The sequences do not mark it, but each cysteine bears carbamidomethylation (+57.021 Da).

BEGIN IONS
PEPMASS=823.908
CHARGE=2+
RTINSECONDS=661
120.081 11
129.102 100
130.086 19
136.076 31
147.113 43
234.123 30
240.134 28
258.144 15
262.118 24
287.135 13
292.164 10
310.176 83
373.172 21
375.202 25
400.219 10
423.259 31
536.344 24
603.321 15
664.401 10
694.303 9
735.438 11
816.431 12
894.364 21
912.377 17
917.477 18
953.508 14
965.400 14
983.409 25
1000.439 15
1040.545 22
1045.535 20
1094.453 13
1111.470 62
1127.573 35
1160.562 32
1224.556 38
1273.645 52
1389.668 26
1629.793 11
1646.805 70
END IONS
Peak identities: y1 +K (147.113), y2 +Y (310.176), y3 +L (423.259), y4 +L (536.344), y5 +Q (664.401), y6 +A (735.438), y8 +MS (953.508), y9 +S (1040.545), y10 +S (1127.573), y12 +DF (1389.668), b2 +KE (258.144), b3 +D (373.172), b6 +FSS (694.303), b8 +MS (912.377), b9 +A (983.409), b10 +Q (1111.470), b11 +L (1224.556), y1-18 (129.102), y1-17 (130.086), y2-18 (292.164), b2-18 (240.134), b8-18 (894.364), b9-18 (965.400), b10-17 (1094.453), precursor (1646.805), internal-SAQ (287.135), internal-SAQL (400.219), immonium F (120.081), immonium Y (136.076)
Rank 1: KEDFSSMSAQLLYK (99%)
Modifications: none | Intensity explained: 76% | Precursor neutral mass: 1645.801 Da | Order not shown by the fragments: K1-E2, M7-S8

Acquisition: Protein digestion was performed with trypsin. Recorded on Orbitrap Fusion Lumos.